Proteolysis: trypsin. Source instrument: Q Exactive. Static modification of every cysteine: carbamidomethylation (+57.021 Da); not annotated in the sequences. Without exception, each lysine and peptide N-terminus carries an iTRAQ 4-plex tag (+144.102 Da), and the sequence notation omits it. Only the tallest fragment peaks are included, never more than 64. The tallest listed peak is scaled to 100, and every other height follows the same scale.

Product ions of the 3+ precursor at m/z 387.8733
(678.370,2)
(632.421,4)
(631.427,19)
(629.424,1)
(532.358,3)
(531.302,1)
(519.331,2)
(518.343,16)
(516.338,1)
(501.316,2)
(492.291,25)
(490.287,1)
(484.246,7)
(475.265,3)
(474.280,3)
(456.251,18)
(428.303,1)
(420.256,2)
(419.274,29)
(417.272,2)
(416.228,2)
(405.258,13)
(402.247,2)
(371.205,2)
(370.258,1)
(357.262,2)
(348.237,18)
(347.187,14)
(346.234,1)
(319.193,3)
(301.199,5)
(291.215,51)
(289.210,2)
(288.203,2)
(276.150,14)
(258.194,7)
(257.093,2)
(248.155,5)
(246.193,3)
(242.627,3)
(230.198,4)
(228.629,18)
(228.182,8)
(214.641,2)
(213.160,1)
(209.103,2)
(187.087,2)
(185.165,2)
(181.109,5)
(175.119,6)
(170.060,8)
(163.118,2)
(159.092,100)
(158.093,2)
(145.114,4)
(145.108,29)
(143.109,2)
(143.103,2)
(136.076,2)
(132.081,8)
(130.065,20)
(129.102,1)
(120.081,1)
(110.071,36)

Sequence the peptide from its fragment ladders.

Neutral precursor mass: 1160.598 Da, from m/z 387.8733 at charge 3+.

y series, read from the C-terminus, starting from water plus a proton (19.018):
y1 291.215: +272.197 = K(+144.10)
y2 405.258: +114.043 = N
y3 492.291: +87.033 = S
y4 678.370: +186.079 = W
Mass difference, last y ion to MH+: 483.24 = a stretch that the mass alone does not identify

Start at 1.007 (a proton) and follow the b series from the N-terminus:
b1 276.150: +275.143 = M with the terminal +144.10
b2 347.187: +71.037 = A
b3 484.246: +137.059 = H

Match = MAHWSNK, mass (calc.) = 1160.600 Da.

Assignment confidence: secure
Ion assignments:
110.07	imm(H)
145.11	tag ion
159.09	imm(W)
181.11	internal-AH-28
209.10	internal-AH
242.63	b3^2
248.16	a1
276.15	b1
291.22	y1
319.19	a2
347.19	b2
405.26	y2
456.25	a3
474.28	y3-18
475.27	y3-17
484.25	b3
492.29	y3
678.37	y4